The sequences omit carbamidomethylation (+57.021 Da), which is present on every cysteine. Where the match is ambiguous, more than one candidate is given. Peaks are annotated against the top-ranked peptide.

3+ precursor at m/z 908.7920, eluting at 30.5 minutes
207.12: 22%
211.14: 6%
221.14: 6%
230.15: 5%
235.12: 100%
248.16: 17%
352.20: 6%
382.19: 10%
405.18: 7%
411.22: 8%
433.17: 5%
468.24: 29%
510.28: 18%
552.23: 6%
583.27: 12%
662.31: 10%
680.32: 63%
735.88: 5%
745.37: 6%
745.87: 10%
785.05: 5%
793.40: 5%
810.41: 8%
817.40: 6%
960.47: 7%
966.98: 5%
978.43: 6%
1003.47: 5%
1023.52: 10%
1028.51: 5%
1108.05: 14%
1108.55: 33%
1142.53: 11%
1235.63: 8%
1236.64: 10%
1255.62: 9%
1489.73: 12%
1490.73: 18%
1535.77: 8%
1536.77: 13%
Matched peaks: 248.16 = y2 | 411.22 = y3 | 468.24 = y4 | 583.27 = y5 | 680.32 = y6 | 793.40 = y7 | 1142.53 = y10 | 1255.62 = y11 | 1489.73 = y13 | 745.37 = y13(2+) | 1108.05 = y20(2+) | 510.28 = b4 | 1235.63 = b11 | 230.15 = y2-18 | 662.31 = y6-18 | 352.20 = b6-17(2+) | 207.12 = PH-28 internal | 211.14 = PI internal | 235.12 = PH internal | 382.19 = FPH internal | 433.17 = PN[Deamidated]GY internal | 745.87 = y13(2+) M+1 | 1108.55 = y20(2+) M+1 | 1236.64 = b11 M+1 | 1490.73 = y13 M+1
Suggested sequence: KFPHPIAGNCLPHIDSFLPN[Deamidated]GYTK (90%)
Elemental formula: C126H186N32O34S
Theoretical neutral mass: 2723.3530 Da
Precursor mass error: +0.4 ppm
Share of listed intensity explained: 81%
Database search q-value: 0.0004
Residues whose order the peaks leave open: K1-H4, P5-L11, P12-H13, D15-F17, T23-K24

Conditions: Sample conditions: organism: SEM1b microbial consortium (Ruminiclostridium thermocellum, Coprothermobacter proteolyticus, Methanothermobacter thermautotrophicus and others); material: cells from culture; medium: spruce cellulose medium; time: 13 h. enzyme=trypsin. Mass spectrometer Q Exactive, fragmentation HCD.